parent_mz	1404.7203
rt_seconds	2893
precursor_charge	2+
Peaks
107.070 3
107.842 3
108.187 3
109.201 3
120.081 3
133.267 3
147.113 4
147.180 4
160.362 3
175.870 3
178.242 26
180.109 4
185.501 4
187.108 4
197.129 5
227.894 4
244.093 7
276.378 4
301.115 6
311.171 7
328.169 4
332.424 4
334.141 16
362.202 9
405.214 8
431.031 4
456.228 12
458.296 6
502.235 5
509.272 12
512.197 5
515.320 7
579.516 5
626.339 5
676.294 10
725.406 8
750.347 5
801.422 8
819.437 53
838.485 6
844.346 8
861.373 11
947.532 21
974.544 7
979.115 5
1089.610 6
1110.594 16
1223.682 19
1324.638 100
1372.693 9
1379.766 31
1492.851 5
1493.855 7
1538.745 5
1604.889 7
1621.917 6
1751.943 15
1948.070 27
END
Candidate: FADVNEGQPVMQIGVLYKPNVFAGSK, firm
Modified residues: none
Calculated mass: 2807.4316 Da
Precursor mass error: -2.0 ppm
Matched intensity: 54%
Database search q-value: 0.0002
Neutral mass: 2807.426 Da
Residues whose order the peaks leave open: F1-D3, V4-E6, G7-Q8, P9-V10, M11-Q12, G14-V15, P19-V21, A23-S25
Identified fragments: 819.437 is y8, 1379.766 is y13, 1948.070 is y18, 947.532 is y9, 1223.682 is y11, 334.141 is b3, 1110.594 is y10, 1751.943 is y16, 456.228 is QPVM internal, 509.272 is y5, 861.373 is b8, 676.294 is b6, 362.202 is y4, 844.346 is b8-NH3, 801.422 is y8-H2O, 1493.855 is y14 iso1, 244.093 is NE internal, 974.544 is y18^2, 311.171 is PNV internal, 301.115 is NEG internal, 197.129 is PV internal, 1492.851 is y14, 328.169 is PVM internal, 147.113 is y1, 120.081 is immonium F

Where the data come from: Sample: Prevotella intermedia ATCC 25611 = DSM 20706. Experimental condition: strain: ATCC 25611; medium: brain-heart infusion and tryptic soy broth with hemin, vitamin K and cysteine; time: 24 h growth. Protein cleavage by trypsin. Acquisition details: instrument Orbitrap Fusion Lumos, fragmentation HCD.